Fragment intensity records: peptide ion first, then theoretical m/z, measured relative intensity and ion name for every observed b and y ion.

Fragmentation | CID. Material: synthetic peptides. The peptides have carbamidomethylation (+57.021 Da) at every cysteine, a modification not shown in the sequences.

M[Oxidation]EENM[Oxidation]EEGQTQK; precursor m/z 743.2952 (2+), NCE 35
1) 275.171   5.0 y2
2) 277.085   31.0 b2
3) 376.219   62.0 y3
4) 406.128   33.0 b3
5) 504.278   17.0 y4
6) 520.171   21.0 b4
7) 540.735   7.0 y9²⁺
8) 561.299   100.0 y5
9) 605.256   4.0 y10²⁺
10) 667.206   27.0 b5
11) 690.342   70.0 y6
12) 796.249   14.0 b6
13) 819.384   48.0 y7
14) 925.291   32.0 b7
15) 966.420   40.0 y8
16) 982.313   5.0 b8
17) 1080.463   73.0 y9
18) 1110.371   30.0 b9
19) 1209.505   39.0 y10
20) 1211.419   15.0 b10
21) 1338.548   2.0 y11
22) 1339.478   19.0 b11

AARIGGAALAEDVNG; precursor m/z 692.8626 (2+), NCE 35
1) 289.151   4.0 y3
2) 299.183   8.0 b3
3) 391.238   1.0 b9²⁺
4) 404.178   9.0 y4
5) 412.267   7.0 b4
6) 426.756   2.0 b10²⁺
7) 469.288   6.0 b5
8) 491.277   3.0 b11²⁺
9) 526.310   7.0 b6
10) 533.220   20.0 y5
11) 548.791   30.0 b12²⁺
12) 597.347   19.0 b7
13) 598.325   93.0 b13²⁺
14) 604.257   39.0 y6
15) 621.826   11.0 y13²⁺
16) 655.347   100.0 b14²⁺
17) 657.344   8.0 y14²⁺
18) 668.384   23.0 b8
19) 717.341   13.0 y7
20) 781.468   64.0 b9
21) 788.378   10.0 y8
22) 852.505   37.0 b10
23) 859.416   2.0 y9
24) 916.437   5.0 y10
25) 973.458   7.0 y11
26) 981.548   38.0 b11
27) 1086.543   8.0 y12
28) 1096.575   21.0 b12
29) 1195.643   56.0 b13

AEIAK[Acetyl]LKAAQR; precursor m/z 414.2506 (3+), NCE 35
1) 201.087   15.0 b2
2) 314.171   3.0 b3
3) 385.208   3.0 b4
4) 398.750   7.0 b7²⁺
5) 428.772   3.0 y7²⁺
6) 445.252   7.0 y4
7) 464.290   24.0 y8²⁺
8) 520.832   100.0 y9²⁺
9) 555.314   2.0 b5
10) 585.354   4.0 y10²⁺
11) 668.398   2.0 b6

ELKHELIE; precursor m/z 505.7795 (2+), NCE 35
1) 148.060   16.1 y1
2) 243.134   6.5 b2
3) 261.145   54.8 y2
4) 374.229   3.2 y3
5) 375.711   6.5 b6²⁺
6) 384.716   9.7 y6²⁺
7) 432.253   100.0 b7²⁺
8) 441.258   45.2 y7²⁺
9) 637.330   9.7 b5
10) 640.330   6.5 y5
11) 750.414   54.8 b6
12) 768.425   22.6 y6
13) 863.499   25.8 b7

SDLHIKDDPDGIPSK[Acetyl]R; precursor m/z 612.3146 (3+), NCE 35
1) 265.158   11.0 y4²⁺
2) 432.257   5.0 y3
3) 453.209   4.0 b4
4) 456.251   22.0 y8²⁺
5) 462.725   7.0 b8²⁺
6) 511.251   2.0 b9²⁺
7) 513.764   1.0 y9²⁺
8) 529.309   100.0 y4
9) 566.293   6.0 b5
10) 568.765   15.0 b10²⁺
11) 597.275   15.0 b11²⁺
12) 635.325   4.0 y11²⁺
13) 642.393   1.0 y5
14) 653.817   48.0 b12²⁺
15) 691.867   6.0 y12²⁺
16) 694.388   1.0 b6
17) 699.415   10.0 y6
18) 760.397   9.0 y13²⁺
19) 809.415   2.0 b7
20) 814.442   2.0 y7
21) 816.939   1.0 y14²⁺
22) 911.495   4.0 y8
23) 924.442   18.0 b8
24) 1306.627   5.0 b12